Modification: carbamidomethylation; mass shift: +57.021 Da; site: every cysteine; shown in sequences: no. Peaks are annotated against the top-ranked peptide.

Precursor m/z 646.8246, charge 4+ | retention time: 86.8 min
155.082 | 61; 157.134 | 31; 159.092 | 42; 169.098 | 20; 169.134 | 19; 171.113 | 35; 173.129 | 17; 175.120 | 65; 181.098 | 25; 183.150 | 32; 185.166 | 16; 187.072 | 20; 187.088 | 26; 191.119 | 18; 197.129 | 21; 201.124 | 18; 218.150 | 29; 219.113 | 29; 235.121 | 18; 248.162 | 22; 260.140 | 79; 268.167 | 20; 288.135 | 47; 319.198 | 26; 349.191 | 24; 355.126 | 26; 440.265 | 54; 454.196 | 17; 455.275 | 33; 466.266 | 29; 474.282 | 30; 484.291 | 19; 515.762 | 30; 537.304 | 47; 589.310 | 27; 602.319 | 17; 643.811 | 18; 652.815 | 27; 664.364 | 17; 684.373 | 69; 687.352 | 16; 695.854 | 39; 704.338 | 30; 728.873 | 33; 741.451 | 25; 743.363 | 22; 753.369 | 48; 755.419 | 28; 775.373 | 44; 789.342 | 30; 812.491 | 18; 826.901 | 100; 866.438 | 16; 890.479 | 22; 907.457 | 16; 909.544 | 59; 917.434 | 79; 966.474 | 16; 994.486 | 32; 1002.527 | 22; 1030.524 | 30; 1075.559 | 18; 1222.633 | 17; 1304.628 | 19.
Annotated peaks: 248.162 y2 +TK, 319.198 y3 +A, 466.266 y4 +F, 537.304 y5 +A, 684.373 y6 +F, 866.438 y16(2+), 155.082 b2 +GP, 268.167 b3 +I, 1304.628 b12, 652.815 b12(2+), 966.474 y9-NH3, 643.811 b12-H2O(2+)
Top candidate: GPIQNLDDHLSNPTVNNAFAFATK, probability 90%
PTMs: none
Chemical formula: C114H174N32O37
Precursor error: -1.0 ppm
Backbone bonds with an ion: 9 of 23
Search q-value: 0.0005
Measured neutral mass: 2583.269 Da
Order taken from the database: G1-P2, Q4-D8, H9-N12, P13-A18, T23-K24

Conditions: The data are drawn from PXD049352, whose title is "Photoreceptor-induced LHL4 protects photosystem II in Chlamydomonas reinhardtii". This sample is of Chlamydomonas reinhardtii origin. The study examines how the LHC-like protein LHL4, induced by UV-B and blue light photoreceptor signalling in Chlamydomonas reinhardtii, protects photosystem II under light stress. Crosslinking mass spectrometry was applied to LHL4-containing blue native gel bands from thylakoids to map its interaction with monomeric photosystem II core complexes. Proteolysis: trypsin. Acquired on Orbitrap Exploris 480.